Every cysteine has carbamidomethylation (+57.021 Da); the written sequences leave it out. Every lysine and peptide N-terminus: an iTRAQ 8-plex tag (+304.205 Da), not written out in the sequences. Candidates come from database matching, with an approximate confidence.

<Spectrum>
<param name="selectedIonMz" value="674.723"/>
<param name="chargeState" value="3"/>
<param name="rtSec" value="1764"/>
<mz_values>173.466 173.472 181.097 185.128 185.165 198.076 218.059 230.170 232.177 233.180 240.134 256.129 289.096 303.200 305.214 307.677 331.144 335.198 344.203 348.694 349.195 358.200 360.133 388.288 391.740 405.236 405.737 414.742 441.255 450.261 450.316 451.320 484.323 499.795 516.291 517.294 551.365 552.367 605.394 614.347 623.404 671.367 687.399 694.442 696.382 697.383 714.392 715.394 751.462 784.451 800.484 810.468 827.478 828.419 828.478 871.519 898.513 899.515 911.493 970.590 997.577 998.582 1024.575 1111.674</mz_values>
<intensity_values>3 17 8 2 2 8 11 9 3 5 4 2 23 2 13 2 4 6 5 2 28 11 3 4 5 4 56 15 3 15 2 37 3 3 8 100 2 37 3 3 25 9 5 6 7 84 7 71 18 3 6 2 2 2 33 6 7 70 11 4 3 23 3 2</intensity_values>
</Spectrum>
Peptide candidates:
#1 PDPTLAVICGAATK (99%)
Mods: only the fixed ones; Organism: Saccharomyces cerevisiae; Residues whose order the peaks leave open: P1-D2
Labelled peaks: 517.294 b_2 | 697.383 b_4-H2O | 715.394 b_4 | 899.515 b_6 | 552.367 y_2 | 451.320 y_1 | 828.478 b_5 | 623.404 y_3 | 289.096 internal CGA | 998.582 b_7 | 751.462 y_5 | 305.214 tag ion | 911.493 y_6 | 218.059 internal CG | 694.442 y_4 | 800.484 a_5 | 871.519 a_6 | 687.399 a_4 | 331.144 internal ICG | 970.590 a_7 | 605.394 y_3-H2O | 614.347 b_3 | 360.133 internal CGAA | 1024.575 y_7 | 303.200 y_3-H2O²⁺ | 810.468 b_5-H2O | 185.128 internal LA | 1111.674 b_8

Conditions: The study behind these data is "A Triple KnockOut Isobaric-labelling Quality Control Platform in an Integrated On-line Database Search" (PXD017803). The sample derives from Saccharomyces cerevisiae. The study presents a quality control platform for isobaric-tag (TMTpro) quantification built on a Triple Knock-Out yeast digest standard, in which knockout channels reveal ratio compression from ion interference. Labelled standard digests are acquired with different acquisition methods to compare interference and instrument performance. The proteins underwent trypsin digestion. Fragmentation used: HCD.